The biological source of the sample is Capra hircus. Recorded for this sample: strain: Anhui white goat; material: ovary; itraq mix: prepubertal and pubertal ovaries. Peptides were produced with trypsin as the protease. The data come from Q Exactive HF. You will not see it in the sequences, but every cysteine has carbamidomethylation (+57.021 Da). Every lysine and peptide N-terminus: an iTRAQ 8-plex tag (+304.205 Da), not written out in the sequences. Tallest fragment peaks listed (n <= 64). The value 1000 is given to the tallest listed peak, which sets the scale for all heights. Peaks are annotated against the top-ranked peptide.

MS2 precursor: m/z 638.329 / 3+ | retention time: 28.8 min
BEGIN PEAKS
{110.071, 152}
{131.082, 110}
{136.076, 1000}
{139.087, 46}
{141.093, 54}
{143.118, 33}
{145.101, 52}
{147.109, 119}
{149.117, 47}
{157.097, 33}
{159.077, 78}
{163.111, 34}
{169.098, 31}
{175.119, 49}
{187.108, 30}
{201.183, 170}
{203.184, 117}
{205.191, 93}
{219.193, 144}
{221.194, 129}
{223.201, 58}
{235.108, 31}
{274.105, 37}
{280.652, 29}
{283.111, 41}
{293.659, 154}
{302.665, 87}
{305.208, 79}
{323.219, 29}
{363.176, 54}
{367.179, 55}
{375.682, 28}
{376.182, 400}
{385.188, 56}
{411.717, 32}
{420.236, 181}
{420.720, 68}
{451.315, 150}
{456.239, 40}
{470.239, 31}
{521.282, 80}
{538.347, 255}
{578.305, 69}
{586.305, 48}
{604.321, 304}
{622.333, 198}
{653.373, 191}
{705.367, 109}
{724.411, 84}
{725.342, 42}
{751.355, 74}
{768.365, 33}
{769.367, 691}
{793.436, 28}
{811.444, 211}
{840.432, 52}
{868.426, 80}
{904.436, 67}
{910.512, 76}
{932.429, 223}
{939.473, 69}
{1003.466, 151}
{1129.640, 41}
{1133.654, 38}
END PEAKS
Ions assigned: SA-CO internal at 131.082, Imm-Y at 136.076, SA internal at 159.077, VS-H2O internal at 169.098, VS internal at 187.108, YA internal at 235.108, cleaved tag at 305.208, b(1)+ at 420.236, y(1)+ at 451.315, b(2)+ at 521.282, y(2)+ at 538.347, b(3)-H2O+ at 604.321, b(3)+ at 622.333, y(3)+ at 653.373, b(4)-CH4SO+ at 705.367, y(4)+ at 724.411, b(4)-H2O+ at 751.355, b(4)+ at 769.367, y(5)-H2O+ at 793.436, y(5)+ at 811.444, b(5)-CH4SO+ at 868.426, a(5)+ at 904.436, y(6)+ at 910.512, b(5)+ at 932.429, b(6)-CH4SO+ at 939.473, b(6)+ at 1003.466
Best hit: DTTM[Oxidation]YAVSADSK (0.99)
Modifications: oxidation on M4
Chemical formula: C67[13C]14H133N19[15N]2O29S
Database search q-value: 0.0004
Measured neutral mass: 1911.965 Da